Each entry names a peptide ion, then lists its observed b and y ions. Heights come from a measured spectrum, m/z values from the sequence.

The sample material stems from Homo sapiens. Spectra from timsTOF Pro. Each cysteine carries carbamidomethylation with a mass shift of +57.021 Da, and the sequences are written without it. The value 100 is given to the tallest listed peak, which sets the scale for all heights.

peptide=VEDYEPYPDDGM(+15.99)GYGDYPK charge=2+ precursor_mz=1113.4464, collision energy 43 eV
```
picco 507.209: 100.0 b4+
picco 344.145: 60.5 b3+
picco 407.229: 45.4 y3+
picco 636.251: 40.8 b5+
picco 1118.446: 30.3 y10+
picco 799.362: 26.1 y7+
picco 896.367: 21.1 b7+
picco 1590.642: 20.2 y14+
picco 1330.526: 11.5 y12+
```

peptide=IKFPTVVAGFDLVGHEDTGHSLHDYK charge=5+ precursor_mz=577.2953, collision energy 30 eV
```
picco 1099.019: 100.0 y20++
picco 562.262: 93.3 y4+
picco 748.332: 66.3 y13++
picco 1172.533: 61.8 y10+
picco 1013.966: 61.2 y18++
picco 1057.506: 46.6 y9+
picco 686.424: 45.5 b6+
picco 425.203: 44.4 y3+
picco 762.378: 43.3 y6+
picco 389.255: 42.7 b3+
picco 310.176: 41.6 y2+
picco 911.921: 39.3 y16++
picco 956.458: 33.7 y8+
```

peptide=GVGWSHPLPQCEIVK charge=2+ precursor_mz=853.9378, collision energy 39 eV
```
picco 1083.587: 100.0 y9+
picco 624.289: 72.8 b6+
picco 873.450: 71.9 y7+
picco 487.230: 57.0 b5+
picco 834.426: 56.2 b8+
picco 246.181: 54.4 y2+
picco 1219.568: 54.4 b11+
picco 1348.610: 53.5 b12+
picco 986.534: 50.9 y8+
picco 359.265: 42.1 y3+
picco 1307.678: 36.8 y11+
picco 1560.763: 32.4 b14+
```

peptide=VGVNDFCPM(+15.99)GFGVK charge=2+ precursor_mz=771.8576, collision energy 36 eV
```
picco 654.328: 100.0 y6+
picco 792.334: 97.9 b7+
picco 632.304: 83.7 b6+
picco 751.381: 75.5 y7+
picco 370.208: 66.3 b4+
picco 1058.480: 54.1 y9+
picco 911.411: 43.9 y8+
picco 450.271: 32.6 y4+
picco 1173.507: 24.5 y10+
```

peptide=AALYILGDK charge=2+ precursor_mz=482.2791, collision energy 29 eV
```
picco 262.140: 100.0 y2+
picco 708.393: 95.7 y6+
picco 432.245: 94.6 y4+
picco 545.329: 87.1 y5+
picco 821.477: 78.5 y7+
picco 319.161: 68.8 y3+
picco 892.514: 64.5 y8+
```